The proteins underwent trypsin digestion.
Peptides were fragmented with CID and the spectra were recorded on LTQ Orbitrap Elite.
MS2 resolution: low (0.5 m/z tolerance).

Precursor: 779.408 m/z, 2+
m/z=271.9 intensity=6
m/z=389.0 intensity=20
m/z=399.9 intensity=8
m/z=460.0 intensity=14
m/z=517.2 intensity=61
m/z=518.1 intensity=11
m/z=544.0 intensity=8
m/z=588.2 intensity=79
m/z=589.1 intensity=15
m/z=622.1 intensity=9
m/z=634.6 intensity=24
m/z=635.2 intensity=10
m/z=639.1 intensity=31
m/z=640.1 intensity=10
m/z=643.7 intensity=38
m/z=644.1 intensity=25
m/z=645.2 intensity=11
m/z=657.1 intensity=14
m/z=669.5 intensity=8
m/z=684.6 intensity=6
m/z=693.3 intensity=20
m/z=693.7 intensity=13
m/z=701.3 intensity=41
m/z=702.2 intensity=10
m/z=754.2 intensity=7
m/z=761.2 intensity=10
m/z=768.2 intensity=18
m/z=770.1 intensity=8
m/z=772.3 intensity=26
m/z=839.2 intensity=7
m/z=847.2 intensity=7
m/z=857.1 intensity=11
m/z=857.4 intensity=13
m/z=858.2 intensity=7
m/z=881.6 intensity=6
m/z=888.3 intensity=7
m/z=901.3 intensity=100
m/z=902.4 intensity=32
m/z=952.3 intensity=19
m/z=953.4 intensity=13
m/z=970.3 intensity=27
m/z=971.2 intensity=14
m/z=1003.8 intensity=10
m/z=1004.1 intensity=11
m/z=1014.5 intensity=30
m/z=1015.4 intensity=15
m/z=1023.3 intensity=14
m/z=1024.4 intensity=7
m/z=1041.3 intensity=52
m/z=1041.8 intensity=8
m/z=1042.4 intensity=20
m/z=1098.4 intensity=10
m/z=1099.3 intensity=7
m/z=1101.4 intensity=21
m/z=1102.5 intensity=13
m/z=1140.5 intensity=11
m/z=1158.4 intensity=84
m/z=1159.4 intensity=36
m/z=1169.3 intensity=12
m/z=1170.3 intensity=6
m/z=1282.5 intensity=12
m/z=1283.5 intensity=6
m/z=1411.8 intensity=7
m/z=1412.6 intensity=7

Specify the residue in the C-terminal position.
K, that is, lysine.

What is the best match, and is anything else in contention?
GDVQGSIEAIAGALEK, 99%

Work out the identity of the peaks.
271.9 b_3 | 389.0 y_3 | 399.9 b_4 | 460.0 y_4 | 517.2 y_5 | 518.1 y_5 iso1 | 544.0 b_6 | 588.2 y_6 | 589.1 y_6 iso1 | 639.1 b_7-H2O | 643.7 y_13++ | 657.1 b_7 | 693.3 y_14++ | 701.3 y_7 | 702.2 y_7 iso1 | 754.2 y_8-H2O | 768.2 b_8-H2O | 770.1 prec-H2O++ | 772.3 y_8 | 839.2 b_9-H2O | 857.4 b_9 | 858.2 b_9 iso1 | 901.3 y_9 | 902.4 y_9 iso1 | 952.3 b_10-H2O | 953.4 b_10-H2O iso1 | 970.3 b_10 | 971.2 b_10 iso1 | 1014.5 y_10 | 1015.4 y_10 iso1 | 1023.3 b_11-H2O | 1041.3 b_11 | 1098.4 b_12 | 1099.3 b_12 iso1 | 1101.4 y_11 | 1102.5 y_11 iso1 | 1140.5 y_12-H2O | 1158.4 y_12 | 1159.4 y_12 iso1 | 1169.3 b_13 | 1170.3 b_13 iso1 | 1282.5 b_14 | 1283.5 b_14 iso1

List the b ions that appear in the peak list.
b3, b4, b6, b7, b9, b10, b11, b12, b13 and b14.

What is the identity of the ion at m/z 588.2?
Ion y_6 is the peak at m/z 588.2: the last 6 residues (AGALEK), charge 1+.

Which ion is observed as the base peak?
m/z 901.3, ion y_9, the last 9 residues (EAIAGALEK), charge 1+.